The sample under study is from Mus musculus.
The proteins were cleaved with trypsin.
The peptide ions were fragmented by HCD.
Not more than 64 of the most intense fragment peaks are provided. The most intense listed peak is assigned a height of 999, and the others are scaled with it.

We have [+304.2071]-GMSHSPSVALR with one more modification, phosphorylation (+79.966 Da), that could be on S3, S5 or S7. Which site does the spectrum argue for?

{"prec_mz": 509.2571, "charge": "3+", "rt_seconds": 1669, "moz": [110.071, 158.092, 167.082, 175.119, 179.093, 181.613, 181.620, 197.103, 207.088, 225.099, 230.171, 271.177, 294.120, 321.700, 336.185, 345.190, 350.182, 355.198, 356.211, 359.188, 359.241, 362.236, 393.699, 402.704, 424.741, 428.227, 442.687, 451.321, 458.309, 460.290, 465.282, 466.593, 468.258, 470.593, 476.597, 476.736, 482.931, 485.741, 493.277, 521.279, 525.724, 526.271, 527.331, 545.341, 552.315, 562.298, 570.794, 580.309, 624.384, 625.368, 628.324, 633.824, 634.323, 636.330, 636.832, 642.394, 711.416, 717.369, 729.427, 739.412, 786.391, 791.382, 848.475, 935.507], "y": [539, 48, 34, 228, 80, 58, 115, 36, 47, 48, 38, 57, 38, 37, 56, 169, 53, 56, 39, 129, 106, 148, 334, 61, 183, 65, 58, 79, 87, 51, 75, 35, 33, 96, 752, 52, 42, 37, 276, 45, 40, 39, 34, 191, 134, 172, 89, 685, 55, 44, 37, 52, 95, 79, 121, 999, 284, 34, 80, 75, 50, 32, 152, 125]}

With the modification at S5, the peptide reads [+304.2071]-GMSHS[+79.9663]PSVALR. Ion evidence (b4++ at 359.188, b3 at 580.309 and b4 at 717.369) fits S5, not S3. For b5++ at 442.687, y5 at 545.341 and y6 at 642.394, S5 gives a match and placement on S7 gives none.

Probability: 0.99
Marked peaks: 110.071 immonium H; 158.092 y1-NH3; 175.119 y1; 197.103 int SH-CO; 207.088 int SH-H2O; 225.099 int SH; 271.177 y2-NH3; 321.700 y6++; 350.182 b4-H2O++; 355.198 int PSVA; 356.211 y7-H3PO4++; 359.188 b4++; 359.241 y3; 362.236 b1; 393.699 b5-H3PO4++; 424.741 y8-H3PO4++; 442.687 b5++; 458.309 y4; 465.282 a2; 468.258 y9-H3PO4++; 476.597 p-H3PO4+++; 485.741 b7-H3PO4++; 493.277 b2; 525.724 b7-H2O++; 527.331 y5-H2O; 545.341 y5; 552.315 a3; 562.298 b3-H2O; 570.794 b9-H3PO4++; 580.309 b3; 624.384 y6-H2O; 625.368 y6-NH3; 642.394 y6; 711.416 y7-H3PO4; 717.369 b4; 786.391 b5-H3PO4; 791.382 y7-H2O; 848.475 y8-H3PO4; 935.507 y9-H3PO4